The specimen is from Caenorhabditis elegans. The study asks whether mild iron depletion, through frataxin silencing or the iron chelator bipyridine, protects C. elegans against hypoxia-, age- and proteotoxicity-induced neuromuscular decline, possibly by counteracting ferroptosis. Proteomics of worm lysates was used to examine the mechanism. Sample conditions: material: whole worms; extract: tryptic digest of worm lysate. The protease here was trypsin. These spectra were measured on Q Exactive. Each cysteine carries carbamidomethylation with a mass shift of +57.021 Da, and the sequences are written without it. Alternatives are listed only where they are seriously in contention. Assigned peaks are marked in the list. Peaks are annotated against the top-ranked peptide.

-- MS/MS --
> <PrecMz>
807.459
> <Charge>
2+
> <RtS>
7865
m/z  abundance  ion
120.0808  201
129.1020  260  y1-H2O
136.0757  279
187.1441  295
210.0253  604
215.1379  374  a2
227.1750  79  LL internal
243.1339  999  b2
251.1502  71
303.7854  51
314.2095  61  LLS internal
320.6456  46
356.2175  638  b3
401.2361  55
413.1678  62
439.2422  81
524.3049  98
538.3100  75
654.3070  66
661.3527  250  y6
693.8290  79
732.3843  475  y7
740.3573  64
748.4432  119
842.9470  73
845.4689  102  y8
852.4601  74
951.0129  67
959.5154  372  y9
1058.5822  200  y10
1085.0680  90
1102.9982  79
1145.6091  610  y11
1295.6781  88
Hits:
  LELLSVNIATGNIEK (0.99)
Share of listed intensity explained: 62%
Bond coverage: 8 of 14
Protein: acylaminoacyl-peptidase (dpf-5, Q9TYX1)
Organism: Caenorhabditis elegans
Order not shown by the fragments: L1-E2, T10-K15